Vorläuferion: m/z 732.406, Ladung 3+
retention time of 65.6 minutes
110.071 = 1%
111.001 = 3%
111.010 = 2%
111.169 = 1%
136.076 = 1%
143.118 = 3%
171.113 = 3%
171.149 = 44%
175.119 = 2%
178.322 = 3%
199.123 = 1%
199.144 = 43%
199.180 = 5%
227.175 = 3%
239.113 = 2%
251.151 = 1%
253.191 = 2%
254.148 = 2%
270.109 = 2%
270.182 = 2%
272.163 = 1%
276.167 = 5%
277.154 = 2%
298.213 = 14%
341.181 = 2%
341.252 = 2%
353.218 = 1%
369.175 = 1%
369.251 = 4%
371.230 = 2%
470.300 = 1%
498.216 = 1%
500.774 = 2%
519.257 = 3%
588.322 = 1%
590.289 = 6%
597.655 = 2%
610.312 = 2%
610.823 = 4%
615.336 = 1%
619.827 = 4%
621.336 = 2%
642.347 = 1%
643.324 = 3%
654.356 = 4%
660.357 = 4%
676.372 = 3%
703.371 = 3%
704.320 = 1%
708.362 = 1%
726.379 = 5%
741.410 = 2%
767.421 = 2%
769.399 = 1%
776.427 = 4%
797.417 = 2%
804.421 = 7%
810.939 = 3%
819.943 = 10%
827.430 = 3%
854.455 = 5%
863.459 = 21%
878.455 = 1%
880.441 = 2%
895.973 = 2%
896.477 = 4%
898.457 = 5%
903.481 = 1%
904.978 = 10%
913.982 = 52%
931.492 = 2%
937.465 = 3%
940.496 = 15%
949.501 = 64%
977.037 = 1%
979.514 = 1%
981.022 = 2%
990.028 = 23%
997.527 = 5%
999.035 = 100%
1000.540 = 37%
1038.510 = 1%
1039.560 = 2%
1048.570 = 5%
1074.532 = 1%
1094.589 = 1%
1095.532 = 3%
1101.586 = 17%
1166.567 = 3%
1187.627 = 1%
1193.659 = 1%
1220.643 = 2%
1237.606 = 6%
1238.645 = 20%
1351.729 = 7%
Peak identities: 110.071 [immonium H], 143.118 [internal-VA-CO], 171.113 [internal-VA], 171.149 [a2], 175.119 [y1], 199.144 [b2], 199.180 [internal-LL-CO], 227.175 [internal-LL], 239.113 [internal-HT], 251.151 [internal-LH], 270.182 [internal-VVA], 276.167 [y2], 298.213 [b3], 341.252 [a4], 369.251 [b4], 371.230 [internal-VVAT], 470.300 [b5], 500.774 [y9(2+)], 519.257 [y4], 590.289 [y5], 610.823 [y11-H2O(2+)], 619.827 [y11(2+)], 676.372 [y12(2+)], 703.371 [y6], 767.421 [y14-H2O(2+)], 776.427 [y14(2+)], 804.421 [y7], 810.939 [y15-H2O(2+)], 819.943 [y15(2+)], 854.455 [y16-H2O(2+)], 863.459 [y16(2+)], 903.481 [y8], 904.978 [y17-H2O(2+)], 913.982 [y17(2+)], 940.496 [y18-H2O(2+)], 949.501 [y18(2+)], 990.028 [y19-H2O(2+)], 999.035 [y19(2+)], 1000.540 [y9], 1039.560 [y20-H2O(2+)], 1048.570 [y20(2+)], 1101.586 [y10], 1220.643 [y11-H2O], 1238.645 [y11], 1351.729 [y12]
Shortlist:
- VVVATSSSLLHTPVTLANETR - 0.99
Modified residues: none
Calculated mass: 2194.1957 Da
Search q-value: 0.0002
Residues the ladder does not order: S8-L9, N18-E19

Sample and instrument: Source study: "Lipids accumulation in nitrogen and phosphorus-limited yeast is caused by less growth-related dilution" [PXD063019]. The study's record names Yarrowia lipolytica and Rhodotorula toruloides. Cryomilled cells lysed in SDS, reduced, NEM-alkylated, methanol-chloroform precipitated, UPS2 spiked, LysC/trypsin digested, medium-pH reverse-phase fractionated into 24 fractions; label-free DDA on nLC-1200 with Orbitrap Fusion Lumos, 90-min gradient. Recorded for this sample: strain: IFO0880; material: cells; method: label-free data-dependent acquisition, Orbitrap Fusion Lumos. The protein sample was treated with trypsin for digestion. The experiment used HCD for fragmentation.